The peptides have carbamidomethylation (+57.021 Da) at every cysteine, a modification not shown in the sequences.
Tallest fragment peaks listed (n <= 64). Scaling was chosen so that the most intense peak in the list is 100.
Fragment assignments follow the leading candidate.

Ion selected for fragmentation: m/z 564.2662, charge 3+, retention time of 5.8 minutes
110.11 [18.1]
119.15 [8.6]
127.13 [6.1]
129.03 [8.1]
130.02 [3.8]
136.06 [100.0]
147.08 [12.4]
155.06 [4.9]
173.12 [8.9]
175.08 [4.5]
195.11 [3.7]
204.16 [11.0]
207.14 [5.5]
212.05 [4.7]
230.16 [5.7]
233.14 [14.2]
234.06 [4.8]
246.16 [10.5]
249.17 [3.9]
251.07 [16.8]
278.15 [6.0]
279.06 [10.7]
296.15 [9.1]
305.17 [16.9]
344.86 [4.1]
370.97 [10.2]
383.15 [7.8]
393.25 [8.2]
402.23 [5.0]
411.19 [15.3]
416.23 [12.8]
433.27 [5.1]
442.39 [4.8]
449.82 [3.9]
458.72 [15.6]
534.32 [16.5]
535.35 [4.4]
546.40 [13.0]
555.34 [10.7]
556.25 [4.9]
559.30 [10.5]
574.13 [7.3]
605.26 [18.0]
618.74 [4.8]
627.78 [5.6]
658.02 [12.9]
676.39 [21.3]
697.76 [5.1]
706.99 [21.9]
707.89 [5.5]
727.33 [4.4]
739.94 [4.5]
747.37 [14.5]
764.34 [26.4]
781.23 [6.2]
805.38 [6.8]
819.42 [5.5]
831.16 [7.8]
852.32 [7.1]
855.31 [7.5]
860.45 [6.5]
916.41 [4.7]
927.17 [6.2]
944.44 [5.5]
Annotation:
- y_1 +K, 147.08
- y_2 +G, 204.16
- y_3 +T, 305.17
- y_4 +Q, 433.27
- y_5 +T, 534.32
- y_6 +A, 605.26
- y_7 +A, 676.39
- y_8 +A, 747.37
- y_9 +L, 860.45
- y_11²⁺ +PC, 559.30
- y_12²⁺ +H, 627.78
- y_14²⁺ +GT, 706.99
- b_2 +YD, 279.06
- b_5 +GTH, 574.13
- b_8 +PCL, 944.44
- y_1-H2O, 129.03
- a_2, 251.07
- y_4-NH3 or b_7²⁺, 416.23
- imm H, 110.11
- imm Y, 136.06
- y_5+i, 535.35
Candidates, best first:
1. YDGTHPCLAAATQTGK - 99%
Modifications: only the fixed ones
Formula: C71H111N21O25S
Theoretical neutral mass: 1689.7781 Da
Error: -0.8 ppm
Matched intensity: 51%
Measured neutral mass: 1689.777 Da

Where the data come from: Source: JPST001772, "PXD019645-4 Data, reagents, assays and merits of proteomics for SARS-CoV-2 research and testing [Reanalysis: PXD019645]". Proteins were proteolysed with trypsin. The mass spectrometer used for acquisition was Orbitrap Fusion Lumos. Fragments were measured at unit resolution, so match them within 0.5 m/z.